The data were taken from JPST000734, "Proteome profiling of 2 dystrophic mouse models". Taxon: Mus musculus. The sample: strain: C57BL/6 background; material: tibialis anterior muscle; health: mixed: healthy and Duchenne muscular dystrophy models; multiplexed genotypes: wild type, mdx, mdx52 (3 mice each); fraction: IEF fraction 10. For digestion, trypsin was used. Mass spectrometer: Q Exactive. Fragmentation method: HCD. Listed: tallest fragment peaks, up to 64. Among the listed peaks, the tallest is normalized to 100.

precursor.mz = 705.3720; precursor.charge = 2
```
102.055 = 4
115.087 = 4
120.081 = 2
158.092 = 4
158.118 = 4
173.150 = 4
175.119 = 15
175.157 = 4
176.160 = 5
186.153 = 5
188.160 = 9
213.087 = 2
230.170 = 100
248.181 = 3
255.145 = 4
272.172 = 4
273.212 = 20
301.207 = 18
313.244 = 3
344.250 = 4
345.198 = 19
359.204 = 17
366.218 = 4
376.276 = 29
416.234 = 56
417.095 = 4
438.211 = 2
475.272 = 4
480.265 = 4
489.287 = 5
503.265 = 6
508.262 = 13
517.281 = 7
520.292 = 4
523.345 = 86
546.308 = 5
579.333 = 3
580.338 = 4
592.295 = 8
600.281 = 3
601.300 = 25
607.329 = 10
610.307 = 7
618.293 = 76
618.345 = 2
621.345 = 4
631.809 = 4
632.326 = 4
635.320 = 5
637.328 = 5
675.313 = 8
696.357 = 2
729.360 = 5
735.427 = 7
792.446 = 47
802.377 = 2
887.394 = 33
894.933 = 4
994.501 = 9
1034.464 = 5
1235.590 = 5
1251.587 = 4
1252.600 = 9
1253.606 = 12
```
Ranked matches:
1. (+229.16)-ADSDGPDFK(+229.16)	99%
Mods: a TMT 6/10/11-plex tag on the N-terminus and a TMT 6/10/11-plex tag on K9
Monoisotopic mass: 1408.7240 Da
Precursor error: +3.9 ppm
Intensity explained: 65%
Backbone bonds with an ion: 7 of 8
From protein: Intermembrane lipid transfer protein VPS13C (Vps13c, Q8BX70)
Position in protein: 1511-1519
Species: Mus musculus
Order taken from the database: P6-D7
Interpreted peaks:
mz,ion
376.276,y1 +K(+229.16)
523.345,y2 +F
735.427,y4 +PD
792.446,y5 +G
994.501,y7 +SD
301.207,b1 +(+229.16)-A
416.234,b2 +D
503.265,b3 +S
618.293,b4 +D
675.313,b5 +G
887.394,b7 +PD
1034.464,b8 +F
621.345,y3-NH3
600.281,b4-H2O
273.212,a1
475.272,a3
696.357,precursor-H2O^2
213.087,int. PD
120.081,Imm-F
230.170,intact tag